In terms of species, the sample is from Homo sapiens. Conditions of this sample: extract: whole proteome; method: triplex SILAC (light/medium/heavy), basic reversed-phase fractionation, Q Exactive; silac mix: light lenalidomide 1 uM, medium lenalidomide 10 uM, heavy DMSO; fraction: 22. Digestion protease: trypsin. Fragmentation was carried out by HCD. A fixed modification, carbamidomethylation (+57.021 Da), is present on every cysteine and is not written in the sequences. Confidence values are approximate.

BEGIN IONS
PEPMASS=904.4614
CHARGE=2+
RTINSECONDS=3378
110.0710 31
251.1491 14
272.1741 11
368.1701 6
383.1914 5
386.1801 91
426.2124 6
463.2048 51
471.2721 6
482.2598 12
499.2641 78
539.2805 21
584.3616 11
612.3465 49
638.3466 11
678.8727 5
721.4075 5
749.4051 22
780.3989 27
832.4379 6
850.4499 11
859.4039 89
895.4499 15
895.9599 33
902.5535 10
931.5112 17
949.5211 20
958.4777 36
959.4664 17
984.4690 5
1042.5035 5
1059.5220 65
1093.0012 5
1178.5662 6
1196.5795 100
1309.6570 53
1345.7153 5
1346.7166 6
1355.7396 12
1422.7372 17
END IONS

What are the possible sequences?
TFHLLHTVPALDQCR, 99%

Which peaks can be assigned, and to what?
y3 at 463.2048 | y7 at 859.4039 | y8 at 958.4777 | y9 at 1059.5220 | y10 at 1196.5795 | y11 at 1309.6570 | y12 at 1422.7372 | y13(2+) at 780.3989 | b3 at 386.1801 | b4 at 499.2641 | b5 at 612.3465 | b6 at 749.4051 | b7 at 850.4499 | b8 at 949.5211 | b12 at 1345.7153 | y9-NH3 at 1042.5035 | y10-H2O at 1178.5662 | b3-H2O at 368.1701 | b7-H2O at 832.4379 | b8-H2O at 931.5112 | a4 at 471.2721 | a6 at 721.4075 | p-H2O(2+) at 895.4499 | p-NH3(2+) at 895.9599 | HL internal at 251.1491 | immonium H at 110.0710 | b12 iso1 at 1346.7166

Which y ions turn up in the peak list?
y3, y7, y8, y9, y10, y11, y12 and y13.

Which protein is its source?
DDB1- and CUL4-associated factor 1 (DCAF1, Q9Y4B6), residues 1284 to 1298.

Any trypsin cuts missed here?
No site was missed.